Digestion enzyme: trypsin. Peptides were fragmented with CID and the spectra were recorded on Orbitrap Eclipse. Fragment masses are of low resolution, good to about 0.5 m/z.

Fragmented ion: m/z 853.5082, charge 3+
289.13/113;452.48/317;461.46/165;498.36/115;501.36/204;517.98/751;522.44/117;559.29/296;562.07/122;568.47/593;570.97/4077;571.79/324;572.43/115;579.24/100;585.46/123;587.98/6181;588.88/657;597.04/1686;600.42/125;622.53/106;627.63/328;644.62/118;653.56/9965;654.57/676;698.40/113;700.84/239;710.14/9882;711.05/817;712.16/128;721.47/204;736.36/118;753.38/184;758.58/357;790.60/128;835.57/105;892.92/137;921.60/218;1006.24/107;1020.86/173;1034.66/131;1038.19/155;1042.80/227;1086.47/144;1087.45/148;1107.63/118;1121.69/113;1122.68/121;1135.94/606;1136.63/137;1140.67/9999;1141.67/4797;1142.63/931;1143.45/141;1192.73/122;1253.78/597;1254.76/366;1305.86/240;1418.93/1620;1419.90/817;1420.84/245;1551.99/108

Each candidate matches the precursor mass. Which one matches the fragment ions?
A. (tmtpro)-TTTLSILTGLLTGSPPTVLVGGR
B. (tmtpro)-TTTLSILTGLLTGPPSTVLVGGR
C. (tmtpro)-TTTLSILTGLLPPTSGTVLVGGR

Candidate C.

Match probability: 99%
Fragment annotation:
501.36 → y5
517.98 → b7++
568.47 → b8++
570.97 → y12++
597.04 → b9++
627.63 → y13++
653.56 → b10++
710.14 → b11++
721.47 → b4
921.60 → b6
1140.67 → y12
1141.67 → y12 isotope
1253.78 → y13
1254.76 → y13 isotope
1305.86 → b10
1418.93 → b11
1419.90 → b11 isotope